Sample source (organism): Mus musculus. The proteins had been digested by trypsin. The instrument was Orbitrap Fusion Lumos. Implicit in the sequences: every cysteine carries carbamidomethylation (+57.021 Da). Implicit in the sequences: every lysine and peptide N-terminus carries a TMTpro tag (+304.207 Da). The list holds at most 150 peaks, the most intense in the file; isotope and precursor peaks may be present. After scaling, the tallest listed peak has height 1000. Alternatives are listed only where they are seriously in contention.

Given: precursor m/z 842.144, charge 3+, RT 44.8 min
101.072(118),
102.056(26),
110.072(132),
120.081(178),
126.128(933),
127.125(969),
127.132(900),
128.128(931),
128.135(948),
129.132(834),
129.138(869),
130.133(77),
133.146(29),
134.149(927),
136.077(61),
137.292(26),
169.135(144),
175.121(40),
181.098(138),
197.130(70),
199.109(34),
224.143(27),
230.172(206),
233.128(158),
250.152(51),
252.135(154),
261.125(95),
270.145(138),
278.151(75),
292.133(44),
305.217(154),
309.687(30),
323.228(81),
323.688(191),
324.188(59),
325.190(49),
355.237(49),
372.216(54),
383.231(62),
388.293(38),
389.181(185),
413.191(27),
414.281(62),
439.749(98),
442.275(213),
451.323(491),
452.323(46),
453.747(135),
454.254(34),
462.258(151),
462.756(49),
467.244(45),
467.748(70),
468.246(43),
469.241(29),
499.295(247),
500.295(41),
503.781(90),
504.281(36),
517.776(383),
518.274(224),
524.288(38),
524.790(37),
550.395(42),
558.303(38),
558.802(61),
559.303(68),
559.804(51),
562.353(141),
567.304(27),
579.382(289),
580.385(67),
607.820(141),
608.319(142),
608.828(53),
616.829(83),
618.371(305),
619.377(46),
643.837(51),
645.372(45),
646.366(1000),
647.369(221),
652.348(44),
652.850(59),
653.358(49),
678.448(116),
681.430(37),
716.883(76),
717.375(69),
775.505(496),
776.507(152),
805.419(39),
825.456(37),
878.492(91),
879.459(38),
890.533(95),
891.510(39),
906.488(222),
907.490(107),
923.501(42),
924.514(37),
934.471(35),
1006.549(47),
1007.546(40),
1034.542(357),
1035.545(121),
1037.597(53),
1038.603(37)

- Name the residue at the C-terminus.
  That is lysine (K).

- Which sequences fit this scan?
  HGFPYQPTALAFDPVQK - 90%

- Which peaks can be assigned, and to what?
  101.072 [Imm-Q], 110.072 [Imm-H], 120.081 [Imm-F], 126.128 [tag reporter], 127.125 [tag reporter], 127.132 [tag reporter], 128.128 [tag reporter], 128.135 [tag reporter], 129.132 [tag reporter], 129.138 [tag reporter], 130.133 [tag reporter], 133.146 [tag reporter], 134.149 [tag reporter], 136.077 [Imm-Y], 169.135 [internal PV-CO], 181.098 [internal PT-H2O], 197.130 [internal PV], 199.109 [internal PT], 233.128 [internal PY-CO], 250.152 [b2++], 252.135 [internal PTA-H2O], 261.125 [internal PY], 270.145 [internal PTA], 292.133 [internal YQ], 305.217 [intact tag], 323.688 [b3++], 324.188 [b3++ iso1], 325.190 [internal PVQ], 372.216 [b4++], 383.231 [internal PTAL], 414.281 [a1], 442.275 [b1], 451.323 [y1], 452.323 [y1 iso1], 453.747 [b5++], 454.254 [b5++ iso1], 499.295 [b2], 500.295 [b2 iso1], 517.776 [b6++], 518.274 [b6++ iso1], 562.353 [y2-NH3], 579.382 [y2], 580.385 [y2 iso1], 607.820 [b8-H2O++], 608.319 [b8-NH3++], 616.829 [b8++], 618.371 [a3], 619.377 [a3 iso1], 643.837 [b9-NH3++], 646.366 [b3], 647.369 [b3 iso1], 652.348 [b9++], 652.850 [b9++ iso1], 678.448 [y3], 775.505 [y4], 776.507 [y4 iso1], 878.492 [a5], 890.533 [y5], 891.510 [y13++], 906.488 [b5], 907.490 [b5 iso1], 1006.549 [a6], 1007.546 [a6 iso1], 1034.542 [b6], 1035.545 [b6 iso1], 1037.597 [y6], 1038.603 [y6 iso1]